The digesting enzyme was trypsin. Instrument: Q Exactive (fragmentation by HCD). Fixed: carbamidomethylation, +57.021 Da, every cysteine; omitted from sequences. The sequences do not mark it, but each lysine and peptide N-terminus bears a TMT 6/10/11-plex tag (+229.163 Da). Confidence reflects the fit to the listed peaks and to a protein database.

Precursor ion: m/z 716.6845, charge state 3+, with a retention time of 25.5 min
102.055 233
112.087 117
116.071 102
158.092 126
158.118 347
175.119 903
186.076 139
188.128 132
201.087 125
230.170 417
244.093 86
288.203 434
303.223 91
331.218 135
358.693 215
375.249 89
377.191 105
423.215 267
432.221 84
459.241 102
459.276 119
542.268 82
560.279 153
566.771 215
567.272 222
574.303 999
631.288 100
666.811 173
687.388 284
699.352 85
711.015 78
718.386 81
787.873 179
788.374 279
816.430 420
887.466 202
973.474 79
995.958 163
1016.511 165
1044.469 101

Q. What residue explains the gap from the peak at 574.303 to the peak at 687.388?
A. Gap: 113.085 | Match: leucine or isoleucine (L/I) | Residue mass: 113.084

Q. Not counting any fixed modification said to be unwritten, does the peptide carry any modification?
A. None to report.

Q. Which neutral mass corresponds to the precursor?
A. M = (m/z − 1.00728) × 3 = 2147.032 Da.

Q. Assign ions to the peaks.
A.
b3+	574.303
y1+	175.119
b5+	816.430
intact tag	230.170
b4+	687.388
y13++ iso1	788.374
y6++	423.215
imm(E)	102.055
y9++ iso1	567.272
y5++	358.693
y9++	566.771
b6+	887.466
y13++	787.873
y11++	666.811
b7+	1016.511
y4+	560.279
b1+	331.218
y1-NH3+	158.092
int(EA)	201.087
b2+	459.276
imm(R-NH3)	112.087
y8-NH3+	1044.469
y10++	631.288
a1+	303.223
int(QD)	244.093
y5-NH3+	699.352
y3+	432.221
y4-H2O+	542.268
precursor-NH3+++	711.015

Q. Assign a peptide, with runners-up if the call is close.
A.
1. TQDIEAEASEERQQER, 0.99